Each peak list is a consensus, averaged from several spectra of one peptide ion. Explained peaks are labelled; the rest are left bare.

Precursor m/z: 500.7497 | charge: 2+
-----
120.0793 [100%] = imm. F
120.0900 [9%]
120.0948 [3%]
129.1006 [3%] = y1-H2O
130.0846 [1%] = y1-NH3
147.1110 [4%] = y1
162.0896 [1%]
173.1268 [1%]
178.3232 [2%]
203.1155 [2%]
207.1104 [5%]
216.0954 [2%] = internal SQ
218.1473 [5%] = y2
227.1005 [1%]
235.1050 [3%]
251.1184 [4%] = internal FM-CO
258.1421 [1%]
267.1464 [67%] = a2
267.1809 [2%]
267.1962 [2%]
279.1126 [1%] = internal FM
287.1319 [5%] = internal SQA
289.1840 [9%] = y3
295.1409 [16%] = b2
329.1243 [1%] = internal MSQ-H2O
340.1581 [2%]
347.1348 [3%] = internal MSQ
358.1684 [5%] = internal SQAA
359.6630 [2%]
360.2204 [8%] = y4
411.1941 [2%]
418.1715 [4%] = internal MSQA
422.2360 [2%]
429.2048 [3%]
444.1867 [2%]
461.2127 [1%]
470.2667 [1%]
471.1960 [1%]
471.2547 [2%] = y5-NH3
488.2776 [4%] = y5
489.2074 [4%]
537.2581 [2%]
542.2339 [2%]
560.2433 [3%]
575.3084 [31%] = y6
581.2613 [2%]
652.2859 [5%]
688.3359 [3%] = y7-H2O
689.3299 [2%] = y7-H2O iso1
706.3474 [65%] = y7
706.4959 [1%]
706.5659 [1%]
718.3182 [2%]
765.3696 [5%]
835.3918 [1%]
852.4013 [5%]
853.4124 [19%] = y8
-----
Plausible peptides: {"FFMSQAAAK": "near certain"}
Modified residues: none; Chemical formula: C46H69N11O12S; Monoisotopic mass: 999.4848 Da; Share of listed intensity explained: 82%; Species: Escherichia coli; Residues the ladder does not order: none

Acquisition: Sample: Escherichia coli. Fragmentation mode: HCD.